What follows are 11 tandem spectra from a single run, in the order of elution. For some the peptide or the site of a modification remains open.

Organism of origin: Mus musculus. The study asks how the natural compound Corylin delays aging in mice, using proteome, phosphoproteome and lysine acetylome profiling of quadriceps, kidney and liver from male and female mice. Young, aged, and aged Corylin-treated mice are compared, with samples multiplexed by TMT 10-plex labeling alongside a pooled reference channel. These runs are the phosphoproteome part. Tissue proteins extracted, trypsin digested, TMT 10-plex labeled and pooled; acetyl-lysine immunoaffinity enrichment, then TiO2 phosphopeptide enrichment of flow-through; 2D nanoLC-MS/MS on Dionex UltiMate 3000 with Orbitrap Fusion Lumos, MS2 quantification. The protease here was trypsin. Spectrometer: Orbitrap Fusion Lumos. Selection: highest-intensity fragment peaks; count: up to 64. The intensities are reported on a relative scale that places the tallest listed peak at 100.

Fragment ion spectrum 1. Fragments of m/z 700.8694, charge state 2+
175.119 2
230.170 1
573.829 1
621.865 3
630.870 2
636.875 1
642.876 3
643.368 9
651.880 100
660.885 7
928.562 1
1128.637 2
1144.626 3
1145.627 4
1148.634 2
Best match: (+229.16)-K(+229.16)NSAS(+79.97)AER
Probability correct: 0.50
Other possibilities: (+229.16)-K(+229.16)NS(+79.97)ASAER (prob. 0.35)
The fragments leave the site open.
Matched peaks (top candidate): 175.119 y(1), 928.562 b(5)-H3PO4, 1128.637 b(7)-H3PO4, 651.880 parent-H3PO4(2+), 230.170 cleaved tag

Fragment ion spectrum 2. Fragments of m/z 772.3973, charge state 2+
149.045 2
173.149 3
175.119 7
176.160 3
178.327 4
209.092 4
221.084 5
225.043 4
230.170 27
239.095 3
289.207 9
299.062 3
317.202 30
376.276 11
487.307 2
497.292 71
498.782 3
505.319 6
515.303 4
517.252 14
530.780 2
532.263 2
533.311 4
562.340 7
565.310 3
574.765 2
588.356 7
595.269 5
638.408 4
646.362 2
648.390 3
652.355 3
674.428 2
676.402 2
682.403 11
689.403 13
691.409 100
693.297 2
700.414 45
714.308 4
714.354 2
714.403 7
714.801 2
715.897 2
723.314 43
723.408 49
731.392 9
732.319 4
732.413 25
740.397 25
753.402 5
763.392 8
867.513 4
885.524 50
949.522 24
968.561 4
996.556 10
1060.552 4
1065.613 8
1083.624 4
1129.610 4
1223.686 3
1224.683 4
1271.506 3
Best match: (+229.16)-SPT(+79.97)PVTM(+15.99)EK(+229.16)
Probability correct: 0.99
Other possibilities: none found
Matched peaks: 376.276 y(1), 505.319 y(2), 652.355 y(3), 753.402 y(4), 949.522 y(6), 317.202 b(1), 595.269 b(3), 487.307 y(2)-H2O, 588.356 y(3)-CH4SO, 689.403 y(4)-CH4SO, 885.524 y(6)-CH4SO, 1129.610 y(8)-H3PO4, 565.310 y(8)-H3PO4(2+), 497.292 b(3)-H3PO4, 289.207 a(1), 723.408 parent-H3PO4(2+), 740.397 parent-CH4SO(2+), 763.392 parent-H2O(2+), 230.170 cleaved tag

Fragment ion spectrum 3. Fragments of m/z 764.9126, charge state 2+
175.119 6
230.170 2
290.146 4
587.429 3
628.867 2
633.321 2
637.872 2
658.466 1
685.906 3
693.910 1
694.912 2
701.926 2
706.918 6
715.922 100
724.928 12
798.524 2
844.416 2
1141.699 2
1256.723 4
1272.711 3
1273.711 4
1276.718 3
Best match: (+229.16)-K(+229.16)AAS(+79.97)LTEDR
Probability correct: 0.98
Other possibilities: none found
Matched peaks: 175.119 y(1), 290.146 y(2), 633.321 y(5), 587.429 b(1), 658.466 b(2), 844.416 y(8)-H3PO4, 798.524 b(4)-H3PO4, 1141.699 b(7)-H3PO4, 1256.723 b(8)-H3PO4, 628.867 b(8)-H3PO4(2+), 715.922 parent-H3PO4(2+), 230.170 cleaved tag

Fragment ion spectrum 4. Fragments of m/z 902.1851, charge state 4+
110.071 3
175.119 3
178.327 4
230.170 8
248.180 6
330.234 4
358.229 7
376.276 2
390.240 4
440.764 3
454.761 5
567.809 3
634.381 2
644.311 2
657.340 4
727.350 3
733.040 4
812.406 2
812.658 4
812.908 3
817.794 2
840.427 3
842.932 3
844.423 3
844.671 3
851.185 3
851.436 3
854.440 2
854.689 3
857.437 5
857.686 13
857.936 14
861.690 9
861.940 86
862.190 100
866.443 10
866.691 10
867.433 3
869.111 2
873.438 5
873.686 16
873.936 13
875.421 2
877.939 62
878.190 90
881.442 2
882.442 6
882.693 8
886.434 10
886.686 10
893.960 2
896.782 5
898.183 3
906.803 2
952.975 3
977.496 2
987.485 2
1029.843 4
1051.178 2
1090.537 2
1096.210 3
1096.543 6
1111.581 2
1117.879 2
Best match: (+229.16)-GAPPAREPELS(+79.97)HSGSERPEHTGLLM(+15.99)GGPSGGGR
Probability correct: 0.20
Other possibilities: (+229.16)-GAPPAREPELSHSGS(+79.97)ERPEHTGLLM(+15.99)GGPSGGGR (prob. 0.15); (+229.16)-GAPPAREPELSHS(+79.97)GSERPEHTGLLM(+15.99)GGPSGGGR (prob. 0.15); (+229.16)-GAPPAREPELSHSGSERPEHT(+79.97)GLLM(+15.99)GGPSGGGR (prob. 0.05); anything else (prob. 0.45)
The fragments leave the site open.
Matched peaks (top candidate): 175.119 y(1), 644.311 y(8), 358.229 b(2), 390.240 b(6)(2+), 454.761 b(7)(2+), 567.809 b(9)(2+), 727.350 y(9)-CH4SO, 840.427 y(10)-CH4SO, 1111.581 y(13)-CH4SO, 842.932 b(15)-H3PO4(2+), 330.234 a(2), 110.071 immonium H, 230.170 cleaved tag

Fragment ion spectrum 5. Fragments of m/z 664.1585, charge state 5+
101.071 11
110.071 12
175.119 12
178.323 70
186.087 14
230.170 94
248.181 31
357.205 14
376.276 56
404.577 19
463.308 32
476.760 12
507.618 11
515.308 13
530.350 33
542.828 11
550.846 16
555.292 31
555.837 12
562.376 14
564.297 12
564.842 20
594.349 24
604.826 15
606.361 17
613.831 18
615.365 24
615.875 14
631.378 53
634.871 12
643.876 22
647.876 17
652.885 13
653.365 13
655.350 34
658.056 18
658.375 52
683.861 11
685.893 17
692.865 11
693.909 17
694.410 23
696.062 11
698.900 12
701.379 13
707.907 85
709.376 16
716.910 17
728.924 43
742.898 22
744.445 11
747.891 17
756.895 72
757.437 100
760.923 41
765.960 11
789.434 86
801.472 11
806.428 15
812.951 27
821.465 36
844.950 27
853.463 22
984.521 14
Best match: (+229.16)-NT(+79.97)SK(+229.16)GTVTGQVQGPEEK(+229.16)VDAM(+15.99)K(+229.16)
Probability correct: 0.40
Other possibilities: (+229.16)-NTS(+79.97)K(+229.16)GTVTGQVQGPEEK(+229.16)VDAM(+15.99)K(+229.16) (prob. 0.40); (+229.16)-NTSK(+229.16)GT(+79.97)VTGQVQGPEEK(+229.16)VDAM(+15.99)K(+229.16) (prob. 0.20)
The fragments leave the site open.
Matched peaks (top candidate): 376.276 y(1), 594.349 y(3), 709.376 y(4), 647.876 y(7)(2+), 760.923 y(9)(2+), 507.618 y(9)(3+), 789.434 y(10)(2+), 853.463 y(11)(2+), 564.297 b(6)(2+), 613.831 b(7)(2+), 692.865 b(9)(2+), 756.895 b(10)(2+), 806.428 b(11)(2+), 530.350 y(3)-CH4SO, 744.445 y(5)-CH4SO, 615.875 y(7)-CH4SO(2+), 728.924 y(9)-CH4SO(2+), 844.950 y(11)-NH3(2+), 515.308 b(6)-H3PO4(2+), 555.292 b(6)-H2O(2+), 564.842 b(7)-H3PO4(2+), 604.826 b(7)-H2O(2+), 615.365 b(8)-H3PO4(2+), 655.350 b(8)-H2O(2+), 643.876 b(9)-H3PO4(2+), 683.861 b(9)-H2O(2+), 707.907 b(10)-H3PO4(2+), 747.891 b(10)-H2O(2+), 757.437 b(11)-H3PO4(2+), 821.465 b(12)-H3PO4(2+), 186.087 internal GQ, 101.071 immonium Q, 230.170 cleaved tag

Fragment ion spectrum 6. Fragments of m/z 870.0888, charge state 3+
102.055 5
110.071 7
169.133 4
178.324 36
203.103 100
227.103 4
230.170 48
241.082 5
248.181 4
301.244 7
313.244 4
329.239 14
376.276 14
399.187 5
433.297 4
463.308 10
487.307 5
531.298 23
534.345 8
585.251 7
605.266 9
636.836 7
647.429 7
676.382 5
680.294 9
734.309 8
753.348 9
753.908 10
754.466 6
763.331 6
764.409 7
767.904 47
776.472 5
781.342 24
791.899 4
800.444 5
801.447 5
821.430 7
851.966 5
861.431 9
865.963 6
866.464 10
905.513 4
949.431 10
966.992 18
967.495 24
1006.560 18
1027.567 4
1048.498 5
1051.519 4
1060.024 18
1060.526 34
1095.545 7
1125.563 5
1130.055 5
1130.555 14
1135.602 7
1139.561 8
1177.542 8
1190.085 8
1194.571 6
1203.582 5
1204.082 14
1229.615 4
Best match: (+229.16)-VSDC(+45.99)TPAVEK(+229.16)PVSDADASEPS
Probability correct: 0.99
Other possibilities: none found
Matched peaks: 203.103 y(2), 329.239 b(1), 531.298 b(3), 680.294 b(4), 781.342 b(5), 949.431 b(7), 1048.498 b(8), 1177.542 b(9), 767.904 b(10)(2+), 865.963 b(12)(2+), 966.992 b(14)(2+), 1060.024 b(16)(2+), 1095.545 b(17)(2+), 1203.582 b(19)(2+), 763.331 b(5)-H2O, 1051.519 b(16)-NH3(2+), 1130.055 b(18)-H2O(2+), 1130.555 b(18)-NH3(2+), 1194.571 b(19)-H2O(2+), 301.244 a(1), 753.348 a(5), 227.103 internal EP, 399.187 internal PVSD, 487.307 internal EK(+229.16), 585.251 internal PVSDAD, 754.466 internal PAVEK(+229.16), 102.055 immonium E, 230.170 cleaved tag, 866.464 b(12)(2+) isotope, 967.495 b(14)(2+) isotope, 1060.526 b(16)(2+) isotope, 1204.082 b(19)(2+) isotope

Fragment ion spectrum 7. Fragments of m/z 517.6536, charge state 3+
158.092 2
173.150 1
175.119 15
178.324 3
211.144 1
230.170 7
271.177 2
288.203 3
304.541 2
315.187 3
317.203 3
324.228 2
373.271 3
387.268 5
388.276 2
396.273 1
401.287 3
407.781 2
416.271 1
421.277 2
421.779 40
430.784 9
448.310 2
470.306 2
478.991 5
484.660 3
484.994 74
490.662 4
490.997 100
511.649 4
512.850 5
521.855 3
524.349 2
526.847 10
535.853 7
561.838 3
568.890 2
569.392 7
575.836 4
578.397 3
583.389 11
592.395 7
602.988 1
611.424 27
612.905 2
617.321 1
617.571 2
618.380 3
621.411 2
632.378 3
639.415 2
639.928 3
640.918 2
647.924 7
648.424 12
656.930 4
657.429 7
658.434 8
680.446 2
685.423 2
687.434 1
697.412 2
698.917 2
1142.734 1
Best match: (+229.16)-SVK(+229.16)S(+79.97)PLLIR
Probability correct: 0.99
Other possibilities: none found
Matched peaks: 175.119 y(1), 288.203 y(2), 401.287 y(3), 611.424 y(5), 317.203 b(1), 416.271 b(2), 387.268 b(3)(2+), 575.836 b(6)(2+), 632.378 b(7)(2+), 158.092 y(1)-NH3, 271.177 y(2)-NH3, 680.446 y(6)-H3PO4, 568.890 y(8)-H3PO4(2+), 421.779 b(4)-H3PO4(2+), 470.306 b(5)-H3PO4(2+), 526.847 b(6)-H3PO4(2+), 583.389 b(7)-H3PO4(2+), 639.928 b(8)-H3PO4(2+), 388.276 a(2), 484.994 parent-H3PO4(3+), 511.649 parent-H2O(3+), 211.144 internal PL, 324.228 internal PLL, 230.170 cleaved tag

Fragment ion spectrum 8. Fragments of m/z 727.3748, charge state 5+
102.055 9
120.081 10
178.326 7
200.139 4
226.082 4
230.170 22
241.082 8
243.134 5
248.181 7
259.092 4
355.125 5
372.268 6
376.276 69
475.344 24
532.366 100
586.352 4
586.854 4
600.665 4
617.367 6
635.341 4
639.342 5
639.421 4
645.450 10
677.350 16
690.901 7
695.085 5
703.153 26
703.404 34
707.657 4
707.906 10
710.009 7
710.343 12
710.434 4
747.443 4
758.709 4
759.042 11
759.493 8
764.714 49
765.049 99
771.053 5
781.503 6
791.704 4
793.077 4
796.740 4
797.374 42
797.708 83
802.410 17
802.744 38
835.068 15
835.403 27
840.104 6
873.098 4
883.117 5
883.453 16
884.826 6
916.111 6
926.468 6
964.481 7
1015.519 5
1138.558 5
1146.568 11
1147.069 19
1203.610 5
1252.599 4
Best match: (+229.16)-K(+229.16)RPS(+79.97)FDDRLEDDDFDLIEENLGVK(+229.16)
Probability correct: 0.90
Other possibilities: none found
Matched peaks: 376.276 y(1), 475.344 y(2), 532.366 y(3), 645.450 y(4), 759.493 y(5), 372.268 b(2)(2+), 635.341 b(6)(2+), 710.009 b(13)(3+), 797.374 b(15)(3+), 835.068 b(16)(3+), 586.352 b(6)-H3PO4(2+), 883.453 b(10)-NH3(2+), 1015.519 b(13)-H3PO4(2+), 1146.568 b(15)-H3PO4(2+), 102.055 immonium E, 120.081 immonium F, 230.170 cleaved tag, 586.854 b(6)-H3PO4(2+) isotope, 710.343 b(13)(3+) isotope, 797.708 b(15)(3+) isotope, 835.403 b(16)(3+) isotope, 1147.069 b(15)-H3PO4(2+) isotope

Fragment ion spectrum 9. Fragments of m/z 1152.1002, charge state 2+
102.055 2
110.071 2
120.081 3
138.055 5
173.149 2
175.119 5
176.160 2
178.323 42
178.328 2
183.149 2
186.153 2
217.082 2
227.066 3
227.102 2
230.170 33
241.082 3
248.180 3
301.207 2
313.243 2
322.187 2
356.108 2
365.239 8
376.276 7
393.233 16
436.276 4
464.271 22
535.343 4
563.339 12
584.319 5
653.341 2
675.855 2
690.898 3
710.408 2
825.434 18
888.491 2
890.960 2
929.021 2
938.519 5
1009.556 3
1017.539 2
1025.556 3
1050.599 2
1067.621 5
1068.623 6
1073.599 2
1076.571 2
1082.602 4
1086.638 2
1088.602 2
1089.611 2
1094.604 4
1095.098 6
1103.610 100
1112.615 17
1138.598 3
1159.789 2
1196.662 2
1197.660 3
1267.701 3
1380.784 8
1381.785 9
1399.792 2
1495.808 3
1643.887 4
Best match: (+229.16)-YAVFDLAEGK(+229.16)S(+79.97)YVFR
Probability correct: 0.99
Other possibilities: none found
Matched peaks: 175.119 y(1), 322.187 y(2), 584.319 y(4), 393.233 b(1), 464.271 b(2), 563.339 b(3), 710.408 b(4), 825.434 b(5), 938.519 b(6), 1009.556 b(7), 1138.598 b(8), 653.341 y(5)-H3PO4, 1067.621 y(7)-H3PO4, 1196.662 y(8)-H3PO4, 1267.701 y(9)-H3PO4, 1380.784 y(10)-H3PO4, 690.898 y(10)-H3PO4(2+), 1495.808 y(11)-H3PO4, 365.239 a(1), 436.276 a(2), 535.343 a(3), 102.055 immonium E, 120.081 immonium F, 230.170 cleaved tag, 1068.623 y(7)-H3PO4 isotope, 1197.660 y(8)-H3PO4 isotope, 1381.785 y(10)-H3PO4 isotope

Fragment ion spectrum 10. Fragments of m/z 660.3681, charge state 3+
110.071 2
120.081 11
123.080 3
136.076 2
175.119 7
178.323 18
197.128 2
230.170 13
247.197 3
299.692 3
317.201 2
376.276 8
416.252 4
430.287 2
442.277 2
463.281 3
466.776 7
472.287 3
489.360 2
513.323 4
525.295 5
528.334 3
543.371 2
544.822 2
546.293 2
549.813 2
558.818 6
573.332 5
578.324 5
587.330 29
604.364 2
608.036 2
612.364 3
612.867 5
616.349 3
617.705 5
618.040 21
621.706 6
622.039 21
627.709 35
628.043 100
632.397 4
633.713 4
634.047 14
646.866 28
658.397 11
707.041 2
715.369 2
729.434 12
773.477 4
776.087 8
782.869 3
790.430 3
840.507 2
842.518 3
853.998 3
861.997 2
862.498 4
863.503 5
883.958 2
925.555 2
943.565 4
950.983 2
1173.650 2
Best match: (+229.16)-SLLDALTLASS(+79.97)RGPLR
Probability correct: 0.55
Other possibilities: (+229.16)-SLLDALTLAS(+79.97)SRGPLR (prob. 0.40)
The fragments leave the site open.
Matched peaks (top candidate): 175.119 y(1), 442.277 y(4), 299.692 y(5)(2+), 317.201 b(1), 430.287 b(2), 543.371 b(3), 658.397 b(4), 729.434 b(5), 842.518 b(6), 943.565 b(7), 612.364 y(12)-H3PO4(2+), 925.555 b(7)-H2O, 853.998 b(15)-H3PO4(2+), 627.709 parent-H3PO4(3+), 230.170 cleaved tag

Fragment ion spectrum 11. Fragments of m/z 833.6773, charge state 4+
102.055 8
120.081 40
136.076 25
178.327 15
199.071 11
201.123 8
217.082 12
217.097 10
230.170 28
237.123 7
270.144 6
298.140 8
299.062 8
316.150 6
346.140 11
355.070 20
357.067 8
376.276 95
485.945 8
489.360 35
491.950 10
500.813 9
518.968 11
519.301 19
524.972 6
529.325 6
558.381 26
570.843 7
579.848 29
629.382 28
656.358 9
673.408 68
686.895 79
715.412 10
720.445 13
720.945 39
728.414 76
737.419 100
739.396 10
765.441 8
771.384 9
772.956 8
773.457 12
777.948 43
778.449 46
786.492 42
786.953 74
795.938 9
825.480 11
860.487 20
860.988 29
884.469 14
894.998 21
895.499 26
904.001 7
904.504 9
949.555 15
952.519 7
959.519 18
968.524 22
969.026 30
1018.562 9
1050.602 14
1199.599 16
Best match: (+229.16)-K(+229.16)VNAEGTVDTVFSEVC(+45.99)TYLDS(+79.97)LK(+229.16)
Probability correct: 0.99
Other possibilities: none found
Matched peaks: 376.276 y(1), 489.360 y(2), 656.358 y(3), 771.384 y(4), 884.469 y(5), 500.813 b(5)(2+), 529.325 b(6)(2+), 579.848 b(7)(2+), 629.382 b(8)(2+), 686.895 b(9)(2+), 737.419 b(10)(2+), 786.953 b(11)(2+), 860.487 b(12)(2+), 904.001 b(13)(2+), 968.524 b(14)(2+), 558.381 y(3)-H3PO4, 673.408 y(4)-H3PO4, 786.492 y(5)-H3PO4, 949.555 y(6)-H3PO4, 1050.602 y(7)-H3PO4, 1199.599 y(8)-H3PO4, 570.843 b(7)-H2O(2+), 728.414 b(10)-H2O(2+), 777.948 b(11)-H2O(2+), 894.998 b(13)-H2O(2+), 959.519 b(14)-H2O(2+), 199.071 internal DT-H2O, 201.123 internal TV, 217.082 internal DT, 298.140 internal TVD-H2O, 316.150 internal TVD, 102.055 immonium E, 120.081 immonium F, 136.076 immonium Y, 230.170 cleaved tag, 778.449 b(11)-H2O(2+) isotope, 860.988 b(12)(2+) isotope, 895.499 b(13)-H2O(2+) isotope, 904.504 b(13)(2+) isotope, 969.026 b(14)(2+) isotope